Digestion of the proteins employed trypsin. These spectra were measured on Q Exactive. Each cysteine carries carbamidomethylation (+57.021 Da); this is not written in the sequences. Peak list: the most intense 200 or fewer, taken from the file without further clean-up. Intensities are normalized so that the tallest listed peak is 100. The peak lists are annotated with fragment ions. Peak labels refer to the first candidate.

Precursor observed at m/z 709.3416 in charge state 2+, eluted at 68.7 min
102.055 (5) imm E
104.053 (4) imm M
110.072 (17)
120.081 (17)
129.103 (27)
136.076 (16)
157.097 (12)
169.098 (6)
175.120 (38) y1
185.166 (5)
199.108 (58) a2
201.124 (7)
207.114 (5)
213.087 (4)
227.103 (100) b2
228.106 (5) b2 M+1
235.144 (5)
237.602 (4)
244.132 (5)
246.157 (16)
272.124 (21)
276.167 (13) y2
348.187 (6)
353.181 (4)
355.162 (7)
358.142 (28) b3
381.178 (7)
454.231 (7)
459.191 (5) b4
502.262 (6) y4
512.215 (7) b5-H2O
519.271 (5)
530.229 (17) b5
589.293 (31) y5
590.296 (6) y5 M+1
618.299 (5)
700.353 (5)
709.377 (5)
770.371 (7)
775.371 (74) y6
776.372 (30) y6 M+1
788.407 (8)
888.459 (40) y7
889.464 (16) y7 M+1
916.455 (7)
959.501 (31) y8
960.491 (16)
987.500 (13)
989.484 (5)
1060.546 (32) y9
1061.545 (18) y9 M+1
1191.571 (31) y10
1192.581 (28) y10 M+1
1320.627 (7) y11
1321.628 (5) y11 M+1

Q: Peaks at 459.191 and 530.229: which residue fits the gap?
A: The spacing comes out at 71.038. That corresponds to alanine (A), residue mass 71.037.

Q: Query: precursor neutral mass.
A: Evaluating 2 × (m/z − 1.00728) gives 1416.669 Da.

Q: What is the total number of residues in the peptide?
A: The peptide has 12 residues.

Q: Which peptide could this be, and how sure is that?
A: PEMTAIWSPETR
Estimated probability: 0.99

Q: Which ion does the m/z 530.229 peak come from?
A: That peak, m/z 530.229, is b5: the first 5 residues (PEMTA), charge 1+.

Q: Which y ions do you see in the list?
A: y1, y2, y4, y5, y6, y7, y8, y9, y10 and y11.

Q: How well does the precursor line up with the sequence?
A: Theoretical m/z = 709.3427, thus error = -1.5 ppm.